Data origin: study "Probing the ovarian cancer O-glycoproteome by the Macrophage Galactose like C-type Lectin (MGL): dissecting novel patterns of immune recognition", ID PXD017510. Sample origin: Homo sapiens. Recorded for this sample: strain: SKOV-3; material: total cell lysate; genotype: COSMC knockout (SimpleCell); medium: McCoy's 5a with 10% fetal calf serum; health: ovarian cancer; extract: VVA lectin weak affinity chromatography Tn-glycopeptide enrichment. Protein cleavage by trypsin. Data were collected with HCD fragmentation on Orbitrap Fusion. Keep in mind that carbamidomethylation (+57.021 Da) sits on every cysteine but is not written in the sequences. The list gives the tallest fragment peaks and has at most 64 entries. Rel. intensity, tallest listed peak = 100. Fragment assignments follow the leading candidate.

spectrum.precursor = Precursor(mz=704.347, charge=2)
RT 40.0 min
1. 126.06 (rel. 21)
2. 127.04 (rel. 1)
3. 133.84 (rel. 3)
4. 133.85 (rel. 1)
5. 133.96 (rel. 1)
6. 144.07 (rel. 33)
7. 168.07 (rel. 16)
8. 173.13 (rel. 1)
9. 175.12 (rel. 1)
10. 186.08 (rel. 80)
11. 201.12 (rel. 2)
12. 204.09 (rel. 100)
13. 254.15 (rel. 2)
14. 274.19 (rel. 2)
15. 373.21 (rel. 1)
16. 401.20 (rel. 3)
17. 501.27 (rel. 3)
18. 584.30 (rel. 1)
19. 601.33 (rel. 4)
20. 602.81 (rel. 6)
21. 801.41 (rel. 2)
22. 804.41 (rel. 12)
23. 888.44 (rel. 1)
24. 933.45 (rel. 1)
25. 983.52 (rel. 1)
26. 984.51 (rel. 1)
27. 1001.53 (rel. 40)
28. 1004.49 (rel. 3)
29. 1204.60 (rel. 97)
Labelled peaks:
- 175.12: y1+
- 274.19: y2+
- 804.41: y5+
- 933.45: y6+
- 1004.49: y7+
Sequence: LS[HexNAc]AEPT[HexNAc]EVR, weak, 40%